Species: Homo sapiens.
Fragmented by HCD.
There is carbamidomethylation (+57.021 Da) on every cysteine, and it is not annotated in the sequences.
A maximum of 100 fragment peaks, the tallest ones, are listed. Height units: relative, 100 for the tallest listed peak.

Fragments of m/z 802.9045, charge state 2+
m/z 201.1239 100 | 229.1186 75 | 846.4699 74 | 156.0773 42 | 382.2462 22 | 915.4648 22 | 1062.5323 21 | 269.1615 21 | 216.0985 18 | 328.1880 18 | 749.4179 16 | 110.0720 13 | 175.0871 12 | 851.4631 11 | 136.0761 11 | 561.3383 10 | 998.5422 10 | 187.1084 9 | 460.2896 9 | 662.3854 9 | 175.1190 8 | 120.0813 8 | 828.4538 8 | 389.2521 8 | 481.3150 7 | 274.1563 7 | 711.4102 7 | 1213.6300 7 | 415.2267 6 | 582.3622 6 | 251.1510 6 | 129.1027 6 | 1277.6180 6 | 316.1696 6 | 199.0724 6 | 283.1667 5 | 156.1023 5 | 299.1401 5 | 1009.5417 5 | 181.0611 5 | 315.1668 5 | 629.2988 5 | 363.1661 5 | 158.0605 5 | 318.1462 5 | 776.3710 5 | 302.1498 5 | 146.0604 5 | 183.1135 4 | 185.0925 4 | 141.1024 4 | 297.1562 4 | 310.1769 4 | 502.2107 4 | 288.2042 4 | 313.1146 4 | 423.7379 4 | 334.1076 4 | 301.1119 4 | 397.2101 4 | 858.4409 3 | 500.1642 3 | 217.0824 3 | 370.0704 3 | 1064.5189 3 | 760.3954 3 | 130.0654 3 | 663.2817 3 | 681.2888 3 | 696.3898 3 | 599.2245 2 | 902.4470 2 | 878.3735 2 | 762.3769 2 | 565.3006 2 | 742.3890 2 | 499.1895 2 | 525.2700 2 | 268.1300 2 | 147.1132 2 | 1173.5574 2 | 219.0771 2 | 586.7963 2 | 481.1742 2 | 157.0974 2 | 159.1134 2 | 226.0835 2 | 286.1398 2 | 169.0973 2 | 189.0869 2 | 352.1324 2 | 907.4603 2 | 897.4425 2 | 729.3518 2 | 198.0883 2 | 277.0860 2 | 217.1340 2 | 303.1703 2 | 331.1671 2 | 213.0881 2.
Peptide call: DIVSQFGM[Oxidation]ETVILH (99%)
Formula: C71H113N17O23S
Theoretical neutral mass: 1603.7916 Da
Mass error: +1.8 ppm
Matched intensity: 57%
Matched peaks: 110.0720 [immonium H] | 120.0813 [immonium F] | 156.0773 [y(1)] | 159.1134 [internal VS-CO] | 169.0973 [internal VS-H2O] | 187.1084 [internal VS] | 198.0883 [internal SQ-H2O] | 201.1239 [a(2)] | 216.0985 [internal SQ] | 229.1186 [b(2)] | 251.1510 [y(2)-H2O] | 269.1615 [y(2)] | 277.0860 [internal M[Oxidation]E] | 297.1562 [internal VSQ-H2O] | 310.1769 [b(3)-H2O] | 315.1668 [internal VSQ] | 328.1880 [b(3)] | 334.1076 [internal GM[Oxidation]E] | 352.1324 [internal FGM[Oxidation]] | 363.1661 [internal SQF] | 382.2462 [y(3)] | 397.2101 [b(4)-H2O] | 481.1742 [internal FGM[Oxidation]E] | 481.3150 [y(4)] | 525.2700 [b(5)-H2O] | 582.3622 [y(5)] | 586.7963 [y(10)-H2O²⁺] | 711.4102 [y(6)] | 729.3518 [b(7)-H2O] | 851.4631 [y(8)-CH4SO] | 858.4409 [y(7)] | 915.4648 [y(8)] | 1062.5323 [y(9)] | 1173.5574 [y(10)-NH3] | 1213.6300 [y(11)-CH4SO] | 1277.6180 [y(11)]